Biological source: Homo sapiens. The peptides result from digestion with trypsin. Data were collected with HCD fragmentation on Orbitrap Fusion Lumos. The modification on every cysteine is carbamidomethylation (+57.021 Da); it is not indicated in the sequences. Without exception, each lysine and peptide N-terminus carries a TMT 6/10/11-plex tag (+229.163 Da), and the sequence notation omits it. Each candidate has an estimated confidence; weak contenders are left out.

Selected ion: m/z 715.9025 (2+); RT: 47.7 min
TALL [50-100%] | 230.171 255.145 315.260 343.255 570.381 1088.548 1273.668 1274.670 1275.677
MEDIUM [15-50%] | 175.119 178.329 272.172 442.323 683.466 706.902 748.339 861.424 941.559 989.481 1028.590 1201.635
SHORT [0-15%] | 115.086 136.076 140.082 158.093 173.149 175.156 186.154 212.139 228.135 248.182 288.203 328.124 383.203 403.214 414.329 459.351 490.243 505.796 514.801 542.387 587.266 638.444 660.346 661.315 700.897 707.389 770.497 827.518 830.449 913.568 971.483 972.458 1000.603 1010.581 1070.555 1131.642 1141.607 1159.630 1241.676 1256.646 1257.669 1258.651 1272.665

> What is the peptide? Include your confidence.
IVQISGNSMPR - secure, 99%

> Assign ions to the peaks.
- 158.093: y1-NH3
- 175.119: y1
- 228.135: int(VQ)
- 230.171: tag ion
- 255.145: y2-NH3
- 272.172: y2
- 315.260: a1
- 343.255: b1
- 403.214: y3
- 414.329: a2
- 442.323: b2
- 490.243: y4
- 542.387: a3
- 570.381: b3
- 587.266: y5-NH3
- 661.315: y6
- 683.466: b4
- 706.902: p-H2O++
- 707.389: p-NH3++
- 748.339: y7
- 770.497: b5
- 827.518: b6
- 861.424: y8
- 913.568: a7
- 941.559: b7
- 971.483: y9-H2O
- 972.458: y9-NH3
- 989.481: y9
- 1000.603: a8
- 1010.581: b8-H2O
- 1028.590: b8
- 1088.548: y10
- 1131.642: a9
- 1141.607: b9-H2O
- 1159.630: b9

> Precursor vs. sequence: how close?
The theoretical m/z is 715.9030, which gives an error of -0.7 ppm.

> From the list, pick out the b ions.
b1, b2, b3, b4, b5, b6, b7, b8 and b9.